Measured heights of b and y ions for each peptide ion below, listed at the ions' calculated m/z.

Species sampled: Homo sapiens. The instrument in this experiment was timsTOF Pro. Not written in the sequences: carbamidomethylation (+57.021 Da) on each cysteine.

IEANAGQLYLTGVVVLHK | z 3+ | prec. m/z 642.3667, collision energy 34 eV
m/z = 243.134; y = 67; annotation = b2,
m/z = 284.172; y = 60; annotation = y2,
m/z = 314.171; y = 71; annotation = b3,
m/z = 376.245; y = 58; annotation = y7 2+,
m/z = 397.256; y = 68; annotation = y3,
m/z = 426.769; y = 70; annotation = y8 2+,
m/z = 428.214; y = 48; annotation = b4,
m/z = 483.311; y = 93; annotation = y9 2+,
m/z = 496.324; y = 92; annotation = y4,
m/z = 556.273; y = 40; annotation = b6,
m/z = 595.393; y = 6; annotation = y5,
m/z = 684.331; y = 46; annotation = b7,
m/z = 751.482; y = 39; annotation = y7,
m/z = 797.415; y = 100; annotation = b8,
m/z = 841.983; y = 54; annotation = y16 2+,
m/z = 852.530; y = 83; annotation = y8,
m/z = 906.504; y = 37; annotation = y17 2+,
m/z = 960.479; y = 13; annotation = b9,
m/z = 965.614; y = 76; annotation = y9,
m/z = 1128.678; y = 32; annotation = y10,
m/z = 1241.762; y = 7; annotation = y11

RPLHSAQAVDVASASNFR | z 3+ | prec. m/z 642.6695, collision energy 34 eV
m/z = 331.690; y = 61; annotation = b6 2+,
m/z = 395.720; y = 100; annotation = b7 2+,
m/z = 431.238; y = 51; annotation = b8 2+,
m/z = 504.304; y = 9; annotation = b4,
m/z = 523.262; y = 46; annotation = y4,
m/z = 538.286; y = 45; annotation = b10 2+,
m/z = 568.788; y = 42; annotation = y11 2+,
m/z = 587.820; y = 52; annotation = b11 2+,
m/z = 591.336; y = 71; annotation = b5,
m/z = 594.299; y = 32; annotation = y5,
m/z = 662.373; y = 27; annotation = b6,
m/z = 681.331; y = 73; annotation = y6,
m/z = 702.373; y = 20; annotation = b14 2+,
m/z = 752.369; y = 88; annotation = y7,
m/z = 790.432; y = 20; annotation = b7,
m/z = 851.437; y = 40; annotation = y8,
m/z = 861.469; y = 33; annotation = b8,
m/z = 960.537; y = 38; annotation = b9,
m/z = 966.464; y = 54; annotation = y9,
m/z = 1065.532; y = 24; annotation = y10,
m/z = 1075.564; y = 48; annotation = b10,
m/z = 1136.569; y = 27; annotation = y11,
m/z = 1264.628; y = 30; annotation = y12

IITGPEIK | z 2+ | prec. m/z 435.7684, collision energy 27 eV
m/z = 227.175; y = 56; annotation = b2,
m/z = 260.197; y = 37; annotation = y2,
m/z = 389.239; y = 77; annotation = y3,
m/z = 486.292; y = 71; annotation = y4,
m/z = 543.314; y = 96; annotation = y5,
m/z = 644.361; y = 100; annotation = y6,
m/z = 757.445; y = 53; annotation = y7

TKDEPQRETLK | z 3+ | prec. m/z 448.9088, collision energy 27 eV
m/z = 345.177; y = 43; annotation = b3,
m/z = 436.253; y = 100; annotation = y7 2+,
m/z = 490.287; y = 33; annotation = y4,
m/z = 492.741; y = 72; annotation = b8 2+,
m/z = 500.775; y = 80; annotation = y8 2+,
m/z = 543.265; y = 74; annotation = b9 2+,
m/z = 558.288; y = 79; annotation = y9 2+,
m/z = 571.272; y = 48; annotation = b5,
m/z = 599.807; y = 58; annotation = b10 2+,
m/z = 622.336; y = 97; annotation = y10 2+,
m/z = 646.388; y = 30; annotation = y5,
m/z = 774.447; y = 36; annotation = y6,
m/z = 855.432; y = 24; annotation = b7,
m/z = 871.500; y = 98; annotation = y7,
m/z = 984.474; y = 37; annotation = b8,
m/z = 1000.542; y = 19; annotation = y8,
m/z = 1085.522; y = 19; annotation = b9,
m/z = 1115.569; y = 28; annotation = y9

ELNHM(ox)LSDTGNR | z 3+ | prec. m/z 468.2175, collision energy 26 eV
m/z = 289.162; y = 100; annotation = y2,
m/z = 346.183; y = 63; annotation = y3,
m/z = 447.231; y = 64; annotation = y4,
m/z = 494.236; y = 48; annotation = b4,
m/z = 562.258; y = 95; annotation = y5,
m/z = 580.759; y = 75; annotation = y10 2+,
m/z = 637.301; y = 49; annotation = y11 2+,
m/z = 641.271; y = 48; annotation = b5,
m/z = 649.290; y = 48; annotation = y6,
m/z = 754.355; y = 43; annotation = b6,
m/z = 762.374; y = 46; annotation = y7,
m/z = 841.387; y = 36; annotation = b7,
m/z = 909.409; y = 32; annotation = y8

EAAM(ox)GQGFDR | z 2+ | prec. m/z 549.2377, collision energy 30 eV
m/z = 437.214; y = 83; annotation = y3,
m/z = 494.236; y = 100; annotation = y4,
m/z = 622.294; y = 91; annotation = y5,
m/z = 679.316; y = 73; annotation = y6,
m/z = 826.351; y = 48; annotation = y7,
m/z = 897.388; y = 73; annotation = y8

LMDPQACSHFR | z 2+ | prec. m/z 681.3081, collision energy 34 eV
m/z = 245.132; y = 100; annotation = b2,
m/z = 459.246; y = 67; annotation = y3,
m/z = 546.278; y = 64; annotation = y4,
m/z = 656.307; y = 45; annotation = b6,
m/z = 706.309; y = 75; annotation = y5,
m/z = 777.346; y = 78; annotation = y6,
m/z = 905.405; y = 92; annotation = y7,
m/z = 1002.457; y = 67; annotation = y8,
m/z = 1117.484; y = 97; annotation = y9

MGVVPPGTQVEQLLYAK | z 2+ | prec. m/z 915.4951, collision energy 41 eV
m/z = 288.138; y = 35; annotation = b3,
m/z = 387.206; y = 100; annotation = b4,
m/z = 484.259; y = 53; annotation = b5,
m/z = 494.297; y = 19; annotation = y4,
m/z = 1249.679; y = 34; annotation = y11,
m/z = 1443.784; y = 67; annotation = y13

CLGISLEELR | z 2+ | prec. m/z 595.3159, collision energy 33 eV
m/z = 274.122; y = 56; annotation = b2,
m/z = 288.203; y = 52; annotation = y2,
m/z = 331.143; y = 37; annotation = b3,
m/z = 546.288; y = 26; annotation = y4,
m/z = 644.344; y = 50; annotation = b6,
m/z = 659.372; y = 27; annotation = y5,
m/z = 746.404; y = 60; annotation = y6,
m/z = 773.386; y = 13; annotation = b7,
m/z = 859.488; y = 27; annotation = y7,
m/z = 916.510; y = 100; annotation = y8,
m/z = 1029.594; y = 12; annotation = y9